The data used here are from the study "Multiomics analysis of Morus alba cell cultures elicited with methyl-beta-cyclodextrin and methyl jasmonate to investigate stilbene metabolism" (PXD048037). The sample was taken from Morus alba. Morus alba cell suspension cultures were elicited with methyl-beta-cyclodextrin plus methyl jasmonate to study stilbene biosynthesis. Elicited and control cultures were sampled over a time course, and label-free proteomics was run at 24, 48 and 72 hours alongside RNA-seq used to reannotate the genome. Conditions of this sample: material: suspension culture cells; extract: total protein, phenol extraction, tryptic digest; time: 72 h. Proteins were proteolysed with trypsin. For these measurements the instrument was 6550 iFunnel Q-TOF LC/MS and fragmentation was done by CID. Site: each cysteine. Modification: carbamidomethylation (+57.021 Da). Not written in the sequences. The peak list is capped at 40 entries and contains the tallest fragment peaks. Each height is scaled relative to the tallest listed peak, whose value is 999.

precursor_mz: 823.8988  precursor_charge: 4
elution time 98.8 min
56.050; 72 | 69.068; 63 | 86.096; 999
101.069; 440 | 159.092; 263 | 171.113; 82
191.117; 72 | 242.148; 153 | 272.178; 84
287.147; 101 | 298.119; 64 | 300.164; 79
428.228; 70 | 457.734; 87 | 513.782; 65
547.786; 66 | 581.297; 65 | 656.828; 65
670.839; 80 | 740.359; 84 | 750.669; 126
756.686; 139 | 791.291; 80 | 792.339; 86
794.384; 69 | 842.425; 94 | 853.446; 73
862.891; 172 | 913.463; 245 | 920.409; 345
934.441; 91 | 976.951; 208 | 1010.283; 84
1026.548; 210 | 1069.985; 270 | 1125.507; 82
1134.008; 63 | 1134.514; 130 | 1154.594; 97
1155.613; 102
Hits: {"KIEDAIDGAIQWLDGNQLAEADEFEDKMK": "90%"}
Mods: none; Formula: C143H222N36O51S; Calculated mass: 3291.5605 Da; Precursor mass error: +1.7 ppm; Intensity explained: 68%; Backbone bonds with an ion: 7 of 28; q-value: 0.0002; Neutral mass: 3291.566 Da
Matched peaks: L/I immonium at 86.096, Q immonium at 101.069, W immonium at 159.092, internal IQ at 242.148, internal IQW at 428.228, b10^2 at 513.782, b12^2 at 670.839, b8 at 842.425, y15^2 at 862.891, b9 at 913.463, y16^2 at 920.409, y17^2 at 976.951, b10 at 1026.548, y18^2 at 1069.985, y19-17^2 at 1125.507, y19^2 at 1134.008, y19^2 13C at 1134.514, b11 at 1154.594